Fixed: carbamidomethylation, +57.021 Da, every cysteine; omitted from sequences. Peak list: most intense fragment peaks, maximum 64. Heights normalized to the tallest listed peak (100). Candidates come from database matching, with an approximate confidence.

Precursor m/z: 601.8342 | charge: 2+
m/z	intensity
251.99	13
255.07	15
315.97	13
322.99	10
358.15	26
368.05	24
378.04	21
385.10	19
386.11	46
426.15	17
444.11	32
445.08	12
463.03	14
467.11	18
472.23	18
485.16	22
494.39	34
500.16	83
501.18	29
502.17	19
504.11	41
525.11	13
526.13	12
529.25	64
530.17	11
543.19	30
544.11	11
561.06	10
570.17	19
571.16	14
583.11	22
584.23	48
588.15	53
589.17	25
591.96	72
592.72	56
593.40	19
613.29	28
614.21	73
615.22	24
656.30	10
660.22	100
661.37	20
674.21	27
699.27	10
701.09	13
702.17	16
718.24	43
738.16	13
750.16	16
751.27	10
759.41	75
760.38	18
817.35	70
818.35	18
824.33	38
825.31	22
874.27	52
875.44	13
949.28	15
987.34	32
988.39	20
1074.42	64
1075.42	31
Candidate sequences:
  KSLDVMGSPIR (confidence 99%)
Modifications: none
Elemental formula: C51H91N15O16S
Monoisotopic mass: 1201.6489 Da
Mass error: +4.1 ppm
Backbone bonds with an ion: 8 of 10
Taxon: Escherichia coli
Order not fixed by the main ion series: P9-R11
Assignments: 385.10 -> y3; 472.23 -> y4; 529.25 -> y5; 660.22 -> y6; 759.41 -> y7; 874.27 -> y8; 987.34 -> y9; 494.39 -> y9++; 1074.42 -> y10; 444.11 -> b4; 543.19 -> b5; 674.21 -> b6; 426.15 -> b4-H2O; 525.11 -> b5-H2O; 656.30 -> b6-H2O; 445.08 -> b4 13C; 530.17 -> y5 13C; 544.11 -> b5 13C; 661.37 -> y6 13C; 760.38 -> y7 13C; 875.44 -> y8 13C; 988.39 -> y9 13C; 1075.42 -> y10 13C

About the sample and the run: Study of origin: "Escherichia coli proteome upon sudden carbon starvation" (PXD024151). Biological source: Escherichia coli. Experimental condition: material: cells. The peptides result from digestion with trypsin. Instrument used: LTQ Orbitrap Elite. Fragmentation used: CID. Fragment m/z values are accurate only to about 0.5.